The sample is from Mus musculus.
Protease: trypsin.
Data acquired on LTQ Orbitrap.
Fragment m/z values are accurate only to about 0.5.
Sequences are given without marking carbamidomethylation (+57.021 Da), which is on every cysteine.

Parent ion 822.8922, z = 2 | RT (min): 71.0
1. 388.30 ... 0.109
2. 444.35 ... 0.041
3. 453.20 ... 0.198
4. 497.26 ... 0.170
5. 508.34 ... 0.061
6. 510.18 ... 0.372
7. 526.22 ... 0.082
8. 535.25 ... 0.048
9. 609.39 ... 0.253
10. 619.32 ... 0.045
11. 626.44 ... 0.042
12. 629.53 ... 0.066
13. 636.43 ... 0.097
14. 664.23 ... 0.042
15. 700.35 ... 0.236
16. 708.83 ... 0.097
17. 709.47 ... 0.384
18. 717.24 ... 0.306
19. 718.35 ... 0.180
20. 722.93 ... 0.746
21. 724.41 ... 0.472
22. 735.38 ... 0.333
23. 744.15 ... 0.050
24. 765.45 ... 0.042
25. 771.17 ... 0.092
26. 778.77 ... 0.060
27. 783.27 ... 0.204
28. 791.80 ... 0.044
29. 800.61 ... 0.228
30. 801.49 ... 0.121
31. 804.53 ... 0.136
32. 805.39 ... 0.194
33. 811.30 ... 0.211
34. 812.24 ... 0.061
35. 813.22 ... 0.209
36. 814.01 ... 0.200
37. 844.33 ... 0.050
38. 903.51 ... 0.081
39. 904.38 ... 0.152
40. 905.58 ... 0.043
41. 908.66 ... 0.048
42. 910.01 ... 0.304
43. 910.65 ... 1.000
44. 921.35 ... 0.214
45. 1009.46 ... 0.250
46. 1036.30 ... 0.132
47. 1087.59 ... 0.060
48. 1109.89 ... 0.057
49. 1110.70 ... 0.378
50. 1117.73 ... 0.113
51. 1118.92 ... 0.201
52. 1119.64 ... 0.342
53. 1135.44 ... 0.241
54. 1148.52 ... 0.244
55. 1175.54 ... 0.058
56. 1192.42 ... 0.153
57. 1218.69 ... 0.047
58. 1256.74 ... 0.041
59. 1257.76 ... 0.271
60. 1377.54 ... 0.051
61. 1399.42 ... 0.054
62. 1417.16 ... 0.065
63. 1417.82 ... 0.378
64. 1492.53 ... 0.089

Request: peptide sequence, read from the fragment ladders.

The precursor sits at m/z 822.8922 with charge 2+, so the neutral mass is 1643.770 Da.

y ladder, starting at 19.018 for water plus a proton, read from the C-terminus:
y ion 453.20: +434.18 = a gap that this step does not resolve
y ion 510.18: +56.98 = G
y ion 609.39: +99.21 = V
y ion 724.41: +115.02 = D
y ion 910.65: +186.24 = W
y ion 1009.46: +98.81 = V
y ion 1110.70: +101.24 = T
y ion 1257.76: +147.06 = F
y ion 1417.82: +160.06 = C(+57.02)
From the last y ion to the whole peptide (MH+): 226.96 = perhaps A + R, or K/Q + V, or L/I + N (order unknown)

Beginning at a proton (1.007), read the b ions from the N-terminus:
b ion 388.30: +387.29 = a gap that this step does not resolve
b ion 535.25: +146.95 = F
b ion 636.43: +101.18 = T
b ion 735.38: +98.95 = V
b ion 921.35: +185.97 = W
b ion 1036.30: +114.95 = D
b ion 1135.44: +99.14 = V
b ion 1192.42: +56.98 = G
b ion 1377.54: +185.12 = perhaps A + N, or G + K/Q (order unknown)
b ion 1492.53: +114.99 = D
Going from the last b ion to the whole peptide (MH+ minus water): 134.24 = a gap that this step does not resolve

These singly charged ions give only part of the sequence: [226.96]CFTVWDVG[185.12]D[134.24].

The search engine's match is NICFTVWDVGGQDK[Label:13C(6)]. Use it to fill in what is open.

- NI: calculated 227.127, observed 226.96
- GQ: calculated 185.080, observed 185.12
- K[Label:13C(6)]: calculated 134.115, observed 134.24
Calculated mass 1643.771 Da; observed 1643.770 Da.

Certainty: 99%
Fragment annotation: 453.20 -> y4 | 510.18 -> y5 | 609.39 -> y6 | 724.41 -> y7 | 910.65 -> y8 | 1009.46 -> y9 | 1110.70 -> y10 | 1257.76 -> y11 | 629.53 -> y11(2+) | 1417.82 -> y12 | 709.47 -> y12(2+) | 388.30 -> b3 | 535.25 -> b4 | 636.43 -> b5 | 735.38 -> b6 | 921.35 -> b7 | 1036.30 -> b8 | 1135.44 -> b9 | 1192.42 -> b10 | 1377.54 -> b12 | 1492.53 -> b13 | 619.32 -> b5-NH3 | 717.24 -> b6-H2O | 903.51 -> b7-H2O | 904.38 -> b7-NH3 | 1175.54 -> b10-NH3